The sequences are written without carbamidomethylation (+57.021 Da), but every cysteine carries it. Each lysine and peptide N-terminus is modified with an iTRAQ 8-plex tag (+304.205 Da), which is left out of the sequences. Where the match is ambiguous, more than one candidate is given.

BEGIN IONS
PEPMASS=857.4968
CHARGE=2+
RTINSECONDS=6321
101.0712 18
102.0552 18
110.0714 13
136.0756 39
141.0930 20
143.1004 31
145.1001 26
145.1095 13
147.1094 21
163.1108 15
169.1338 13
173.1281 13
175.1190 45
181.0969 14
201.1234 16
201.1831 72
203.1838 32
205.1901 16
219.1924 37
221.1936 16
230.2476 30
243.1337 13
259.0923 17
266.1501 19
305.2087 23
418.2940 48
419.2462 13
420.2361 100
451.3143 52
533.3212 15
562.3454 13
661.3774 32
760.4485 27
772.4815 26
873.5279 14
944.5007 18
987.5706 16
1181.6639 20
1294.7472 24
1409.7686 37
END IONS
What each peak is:
- 175.1190: y1 +R
- 1181.6639: y9
- 1294.7472: y10 +I
- 420.2361: b1 +D
- 533.3212: b2 +I
- 944.5007: b5 +TYF
- 1409.7686: b9-NH3
- 101.0712: immonium Q
- 136.0756: immonium Y
Leading candidate: DITYFIQQLLR
Confidence: good
Molecular formula: C73[13C]7H128N19[15N]O21
Calculated mass: 1712.9768 Da
Error: +1.3 ppm
Intensity explained: 30%
Backbone bonds with an ion: 4 of 10
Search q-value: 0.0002
Observed mass: 1712.979 Da

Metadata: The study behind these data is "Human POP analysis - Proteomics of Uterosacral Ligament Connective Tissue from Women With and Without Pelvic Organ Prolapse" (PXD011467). Species sampled: Homo sapiens. The sample: material: uterosacral ligament connective tissue. Proteolysis was carried out with trypsin. Acquired on Q Exactive.